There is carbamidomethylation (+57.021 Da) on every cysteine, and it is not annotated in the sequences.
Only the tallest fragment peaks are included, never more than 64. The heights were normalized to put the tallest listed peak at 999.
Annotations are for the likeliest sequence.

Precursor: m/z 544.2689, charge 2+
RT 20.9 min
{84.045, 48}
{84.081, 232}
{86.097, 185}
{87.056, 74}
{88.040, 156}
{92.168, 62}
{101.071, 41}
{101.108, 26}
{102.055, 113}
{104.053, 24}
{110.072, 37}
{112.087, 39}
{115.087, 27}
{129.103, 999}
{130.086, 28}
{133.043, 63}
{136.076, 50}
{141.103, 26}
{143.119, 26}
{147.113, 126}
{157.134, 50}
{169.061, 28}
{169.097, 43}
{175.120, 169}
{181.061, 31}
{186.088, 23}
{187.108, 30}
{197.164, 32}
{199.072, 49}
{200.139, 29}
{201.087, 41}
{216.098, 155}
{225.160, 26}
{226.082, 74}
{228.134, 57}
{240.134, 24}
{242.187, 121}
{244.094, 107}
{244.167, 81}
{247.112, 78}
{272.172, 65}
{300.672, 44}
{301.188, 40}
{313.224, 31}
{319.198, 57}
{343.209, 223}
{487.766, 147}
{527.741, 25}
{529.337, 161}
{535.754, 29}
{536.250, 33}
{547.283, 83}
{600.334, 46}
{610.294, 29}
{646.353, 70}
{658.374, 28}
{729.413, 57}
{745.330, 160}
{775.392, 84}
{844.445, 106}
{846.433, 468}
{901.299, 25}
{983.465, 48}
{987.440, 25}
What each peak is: imm. E-H2O 84.045 | imm. K-NH3 84.081 | imm. L/I 86.097 | a1 87.056 | imm. D 88.040 | imm. K 101.108 | imm. E 102.055 | y1-H2O 129.103 | y1-NH3 130.086 | y1 147.113 | y2-H2O 200.139 | a2 216.098 | b2-H2O 226.082 | b2 244.094 | y3-H2O 301.188 | y3 319.198 | y5 529.337 | precursor-NH3^2 535.754 | y6 658.374 | y7 729.413 | y8 844.445
Assignment: NEDAEPITAK
Certainty: 0.99
Competing matches: -
Molecular formula: C45H74N12O19
Mass error: +3.6 ppm
Matched intensity: 50%
Bonds covered: 6 of 9
Source protein: Protein enabled homolog (Enah, Q03173)
Protein positions: 706-715

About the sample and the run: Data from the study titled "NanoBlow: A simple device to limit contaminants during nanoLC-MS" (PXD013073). Derived from Mus musculus. The sample: material: brain tryptic digest; dose: 100 ng peptide injected. Proteins were subjected to digestion with trypsin. The fragmentation method was HCD, and the measurements were made on Q Exactive.